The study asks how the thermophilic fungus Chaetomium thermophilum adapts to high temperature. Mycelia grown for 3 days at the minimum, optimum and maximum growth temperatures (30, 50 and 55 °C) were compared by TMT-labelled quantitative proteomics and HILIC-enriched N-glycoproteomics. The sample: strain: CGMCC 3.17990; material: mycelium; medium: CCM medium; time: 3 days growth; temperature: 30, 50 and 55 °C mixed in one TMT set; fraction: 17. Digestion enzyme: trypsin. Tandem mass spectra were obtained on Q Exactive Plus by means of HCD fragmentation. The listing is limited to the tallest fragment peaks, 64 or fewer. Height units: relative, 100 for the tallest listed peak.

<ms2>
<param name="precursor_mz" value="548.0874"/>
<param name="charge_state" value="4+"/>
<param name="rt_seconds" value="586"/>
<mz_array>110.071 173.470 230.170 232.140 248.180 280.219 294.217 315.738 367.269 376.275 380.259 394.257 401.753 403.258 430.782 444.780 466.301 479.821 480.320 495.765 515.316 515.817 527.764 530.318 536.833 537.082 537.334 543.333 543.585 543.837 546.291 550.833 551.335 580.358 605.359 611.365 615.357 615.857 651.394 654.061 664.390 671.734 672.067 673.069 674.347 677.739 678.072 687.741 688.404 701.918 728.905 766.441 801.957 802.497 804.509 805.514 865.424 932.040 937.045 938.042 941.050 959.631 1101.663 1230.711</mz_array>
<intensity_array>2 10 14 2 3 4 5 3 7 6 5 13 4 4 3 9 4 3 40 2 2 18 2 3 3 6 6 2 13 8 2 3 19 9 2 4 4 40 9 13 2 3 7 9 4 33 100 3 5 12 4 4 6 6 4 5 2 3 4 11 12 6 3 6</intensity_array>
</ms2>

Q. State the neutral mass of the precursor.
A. 2188.320 Da, the result of (m/z minus 1.00728) times 4.

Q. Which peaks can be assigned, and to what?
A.
230.17: cleaved tag
294.22: b1(2+)
367.27: y2(2+)
376.28: y1
394.26: b3(2+)
444.78: b4(2+)
480.32: y4(2+)
515.82: b6(2+)
543.59: precursor-H2O(4+)
543.84: precursor-H2O(4+)+i
551.34: b7(2+)
580.36: y6(2+)
605.36: b11(3+)
615.86: b8(2+)
651.39: y8(2+)
664.39: b9(2+)
701.92: y9(2+)
728.91: b10(2+)
766.44: y10(2+)
801.96: y11(2+)
959.63: y4
1101.66: b7
1230.71: b8

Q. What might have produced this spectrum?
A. (+229.16)-K(+229.16)AETAAAEPEK(+229.16)K(+229.16)
ID confidence: 0.99
Also possible: none

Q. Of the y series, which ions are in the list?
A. y1, y2, y4, y6, y8, y9, y10 and y11.

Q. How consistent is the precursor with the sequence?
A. Calculation gives m/z 548.0882, hence an error of -1.5 ppm.

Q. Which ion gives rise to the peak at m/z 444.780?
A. The ion at m/z 444.780 is b4(2+), corresponding to the first 4 residues (KAET), charge 2+.

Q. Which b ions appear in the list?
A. b1, b3, b4, b6, b7, b8, b9, b10 and b11.